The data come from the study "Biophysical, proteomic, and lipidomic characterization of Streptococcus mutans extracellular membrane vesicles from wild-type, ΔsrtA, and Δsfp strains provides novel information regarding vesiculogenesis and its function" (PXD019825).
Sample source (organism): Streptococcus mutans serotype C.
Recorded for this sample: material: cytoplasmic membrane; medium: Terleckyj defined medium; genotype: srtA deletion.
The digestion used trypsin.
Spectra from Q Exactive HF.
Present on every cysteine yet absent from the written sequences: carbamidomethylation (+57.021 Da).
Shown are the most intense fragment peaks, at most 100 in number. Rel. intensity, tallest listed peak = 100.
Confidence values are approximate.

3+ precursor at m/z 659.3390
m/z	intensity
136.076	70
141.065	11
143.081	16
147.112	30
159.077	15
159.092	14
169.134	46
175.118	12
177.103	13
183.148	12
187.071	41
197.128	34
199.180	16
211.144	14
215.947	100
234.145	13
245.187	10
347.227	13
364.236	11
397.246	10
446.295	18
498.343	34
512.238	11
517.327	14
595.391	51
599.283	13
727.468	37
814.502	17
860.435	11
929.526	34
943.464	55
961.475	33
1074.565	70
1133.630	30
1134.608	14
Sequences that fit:
* GEEPVISMGFDSPLAVLSK (prob. 99%)
Modified residues: none | Molecular formula: C88H142N20O29S | Error: -1.0 ppm | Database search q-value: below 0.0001 | Protein match: Glutamate synthase large subunit (gltB, A0AAX1K0V6) | Location: 472-490 | Measured neutral mass: 1974.995 Da | Stretches of unproven order: G1-E2, E3-V5, I6-M8, G9-F10, P13-L14
Fragment ions: 147.112 (y1), 159.077 (a2), 187.071 (b2), 234.145 (y2), 347.227 (y3), 364.236 (y7 2+), 397.246 (int PVIS), 446.295 (y4), 512.238 (b5), 517.327 (y5), 727.468 (y7), 814.502 (y8), 929.526 (y9), 1133.630 (y11)